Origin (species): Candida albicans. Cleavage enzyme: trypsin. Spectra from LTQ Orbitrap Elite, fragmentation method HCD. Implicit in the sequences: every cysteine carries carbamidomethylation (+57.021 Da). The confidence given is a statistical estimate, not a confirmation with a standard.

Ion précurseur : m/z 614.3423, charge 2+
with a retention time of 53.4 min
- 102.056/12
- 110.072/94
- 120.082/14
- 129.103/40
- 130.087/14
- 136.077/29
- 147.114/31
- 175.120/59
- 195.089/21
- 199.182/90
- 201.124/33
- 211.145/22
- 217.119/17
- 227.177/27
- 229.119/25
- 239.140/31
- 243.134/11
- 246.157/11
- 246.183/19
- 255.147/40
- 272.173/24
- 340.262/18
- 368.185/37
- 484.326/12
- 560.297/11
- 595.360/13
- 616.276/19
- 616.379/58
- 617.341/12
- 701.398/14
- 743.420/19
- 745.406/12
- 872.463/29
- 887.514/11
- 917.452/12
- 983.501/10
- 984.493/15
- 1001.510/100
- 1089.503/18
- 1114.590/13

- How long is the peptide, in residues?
  It has 10 residues.

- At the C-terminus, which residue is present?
  Arginine (R).

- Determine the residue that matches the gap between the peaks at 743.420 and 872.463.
  gap=129.043; residue=glutamate (E); residue mass=129.043

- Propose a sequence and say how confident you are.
  1. IIEENNNLIR - firm

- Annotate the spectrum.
  1001.51 [y8], 199.18 [a2], 175.12 [y1], 872.46 [y7], 227.18 [b2], 743.42 [y6], 1114.59 [y9], 102.06 [imm. E], 983.50 [y8-H2O]

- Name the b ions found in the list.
  b2.

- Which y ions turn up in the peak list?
  y1, y6, y7, y8 and y9.